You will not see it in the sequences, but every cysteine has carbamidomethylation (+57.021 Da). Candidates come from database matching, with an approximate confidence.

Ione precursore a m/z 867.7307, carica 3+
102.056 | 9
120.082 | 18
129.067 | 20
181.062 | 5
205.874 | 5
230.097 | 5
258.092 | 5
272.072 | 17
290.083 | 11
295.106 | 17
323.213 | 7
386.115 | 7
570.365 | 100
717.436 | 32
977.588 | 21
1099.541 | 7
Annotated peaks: y5 at 570.365, y6 +F at 717.436, y8 +FI at 977.588, y20^2 at 1099.541, b2 +EC at 290.083, b2-H2O at 272.072, b3-H2O at 386.115, a1 at 102.056, int PC-CO at 230.097, int PC at 258.092, int PPK at 323.213, F immonium at 120.082
Potential peptides:
  ECNPCGCTGSEVSSVFIFPPKTK | about even

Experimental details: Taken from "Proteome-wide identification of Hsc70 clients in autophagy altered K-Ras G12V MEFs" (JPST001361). Species sampled: Mus musculus. Conditions of this sample: strain: mouse embryonic fibroblasts, K-Ras G12V; material: cells; extract: Hsc70 co-immunoprecipitation. Peptides were produced with trypsin as the protease. Run on Q Exactive.